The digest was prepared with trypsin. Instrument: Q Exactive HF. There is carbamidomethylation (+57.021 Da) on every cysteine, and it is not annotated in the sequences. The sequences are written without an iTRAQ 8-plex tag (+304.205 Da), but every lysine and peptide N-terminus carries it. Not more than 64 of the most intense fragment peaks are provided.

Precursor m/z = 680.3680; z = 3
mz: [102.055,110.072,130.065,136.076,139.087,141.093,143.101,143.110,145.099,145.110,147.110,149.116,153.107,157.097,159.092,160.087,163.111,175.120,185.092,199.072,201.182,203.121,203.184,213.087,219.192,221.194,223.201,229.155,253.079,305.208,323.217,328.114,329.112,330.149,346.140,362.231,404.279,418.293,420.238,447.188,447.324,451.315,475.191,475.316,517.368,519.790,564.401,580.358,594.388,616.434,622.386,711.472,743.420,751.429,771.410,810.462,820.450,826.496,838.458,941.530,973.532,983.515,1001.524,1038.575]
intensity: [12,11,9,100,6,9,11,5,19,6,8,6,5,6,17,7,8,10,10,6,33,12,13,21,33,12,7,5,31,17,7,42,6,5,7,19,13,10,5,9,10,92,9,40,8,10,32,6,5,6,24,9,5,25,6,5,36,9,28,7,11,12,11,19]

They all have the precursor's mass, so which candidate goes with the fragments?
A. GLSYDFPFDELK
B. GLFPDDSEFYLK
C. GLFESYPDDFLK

The answer is C. The b and y ion matches total 4 for A, 5 for B and 13 for C.

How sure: 99%
Annotated peaks: {"imm. E": 102.055, "imm. Y": 136.076, "int. PD-CO": 185.092, "int. PD": 213.087, "int. PDD": 328.114, "b1+": 362.231, "a2+": 447.324, "y1+": 451.315, "b2+": 475.316, "y6++": 519.790, "y2+": 564.401, "a3+": 594.388, "b3+": 622.386, "y3+": 711.472, "b4+": 751.429, "a5+": 810.462, "b5-H2O+": 820.450, "y4+": 826.496, "b5+": 838.458, "y5+": 941.530, "a6+": 973.532, "b6-H2O+": 983.515, "b6+": 1001.524, "y6+": 1038.575}